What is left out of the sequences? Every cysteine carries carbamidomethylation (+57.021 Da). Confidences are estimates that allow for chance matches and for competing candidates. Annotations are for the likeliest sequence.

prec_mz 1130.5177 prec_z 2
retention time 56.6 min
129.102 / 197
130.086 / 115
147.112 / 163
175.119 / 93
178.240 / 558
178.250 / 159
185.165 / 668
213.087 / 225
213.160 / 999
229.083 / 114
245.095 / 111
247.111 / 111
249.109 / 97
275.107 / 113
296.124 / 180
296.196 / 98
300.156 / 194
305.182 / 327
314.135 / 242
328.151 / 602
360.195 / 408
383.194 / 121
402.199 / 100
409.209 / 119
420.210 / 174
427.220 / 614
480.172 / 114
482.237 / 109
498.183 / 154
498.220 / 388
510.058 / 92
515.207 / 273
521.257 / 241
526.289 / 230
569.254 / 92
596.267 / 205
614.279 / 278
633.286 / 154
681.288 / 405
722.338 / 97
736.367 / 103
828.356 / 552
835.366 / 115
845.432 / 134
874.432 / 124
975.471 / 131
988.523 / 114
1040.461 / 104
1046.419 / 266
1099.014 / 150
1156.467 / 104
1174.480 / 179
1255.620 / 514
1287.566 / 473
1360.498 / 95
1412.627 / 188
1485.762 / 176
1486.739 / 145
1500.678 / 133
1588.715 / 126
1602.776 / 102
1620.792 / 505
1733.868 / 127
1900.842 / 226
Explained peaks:
y1 147.112
y3 305.182
y4 420.210
y5 521.257
y6 681.288
y7 828.356
y8 1046.419
y9 1174.480
y10 1287.566
y12 1500.678
y16 1900.842
b2 213.160
b3 360.195
y1-H2O 129.102
y1-NH3 130.086
y4-H2O 402.199
y9-H2O 1156.467
b3-CH4SO 296.196
a2 185.165
internal-PDT-H2O 296.124
internal-PDT 314.135
internal-PDTSN 515.207
internal-PDTSNV 614.279
Suggested sequence: LVM(+15.99)PDTSNVLQW(+31.99)FCTDGTK, 0.90
Modifications: oxidation on M3 and dioxidation on W12
Elemental formula: C97H150N24O34S2
Theoretical neutral mass: 2259.0188 Da
Error: +0.9 ppm
Bonds covered: 12 of 18

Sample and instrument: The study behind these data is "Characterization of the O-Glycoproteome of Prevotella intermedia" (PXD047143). Sample from Prevotella intermedia ATCC 25611 = DSM 20706. Recorded for this sample: strain: ATCC 25611. Proteins were proteolysed with trypsin. Tandem mass spectra were obtained on Orbitrap Fusion Lumos by means of HCD fragmentation.